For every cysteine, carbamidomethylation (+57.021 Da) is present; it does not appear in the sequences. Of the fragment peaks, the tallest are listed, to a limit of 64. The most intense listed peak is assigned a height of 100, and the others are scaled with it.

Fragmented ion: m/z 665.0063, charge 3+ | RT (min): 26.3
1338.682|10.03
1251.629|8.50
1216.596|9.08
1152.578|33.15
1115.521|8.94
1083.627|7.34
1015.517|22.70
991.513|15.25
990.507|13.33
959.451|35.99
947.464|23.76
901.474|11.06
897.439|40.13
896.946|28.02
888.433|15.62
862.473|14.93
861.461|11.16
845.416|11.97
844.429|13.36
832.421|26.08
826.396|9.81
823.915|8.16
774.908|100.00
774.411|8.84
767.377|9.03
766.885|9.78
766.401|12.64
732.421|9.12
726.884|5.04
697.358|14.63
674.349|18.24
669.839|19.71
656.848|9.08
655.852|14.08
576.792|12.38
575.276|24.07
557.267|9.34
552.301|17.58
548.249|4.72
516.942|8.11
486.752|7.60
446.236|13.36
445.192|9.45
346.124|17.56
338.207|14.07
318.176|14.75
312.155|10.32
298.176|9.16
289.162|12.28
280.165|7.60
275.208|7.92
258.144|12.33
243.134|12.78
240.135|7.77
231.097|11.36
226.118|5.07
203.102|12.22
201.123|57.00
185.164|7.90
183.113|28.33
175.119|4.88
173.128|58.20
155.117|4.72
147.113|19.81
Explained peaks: 147.113 [y1], 318.176 [y3], 446.236 [y4], 575.276 [y5], 674.349 [y6], 901.474 [y8], 1015.517 [y9], 1152.578 [y10], 576.792 [y10(2+)], 1251.629 [y11], 1338.682 [y12], 669.839 [y12(2+)], 774.908 [y14(2+)], 832.421 [y15(2+)], 896.946 [y16(2+)], 947.464 [y17(2+)], 201.123 [b2], 445.192 [b4], 557.267 [y5-H2O], 766.401 [y14-NH3(2+)], 823.915 [y15-NH3(2+)], 888.433 [y16-NH3(2+)], 183.113 [b2-H2O], 312.155 [b3-H2O], 173.128 [a2], 203.102 [int. TE-CO], 231.097 [int. TE], 280.165 [int. PLS-H2O], 298.176 [int. PLS], 346.124 [int. TED]
Top hit: VTEDPLSVHNNIVEQGNK, probability 99%
Chemical formula: C84H137N25O31
Monoisotopic mass: 1991.9912 Da
Explained intensity: 62%
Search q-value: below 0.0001
Protein's organism: Nezara viridula
Precursor neutral mass: 1991.997 Da
Order taken from the database: P5-L6, N11-I12, G16-N17

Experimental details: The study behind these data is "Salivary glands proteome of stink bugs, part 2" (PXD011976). Species: Nezara viridula. Sample conditions: material: salivary glands; sex and stage: mature female; extract: soluble protein extract, trypsin digest. Peptides were generated by digestion with trypsin. MS/MS acquired on Q Exactive Plus.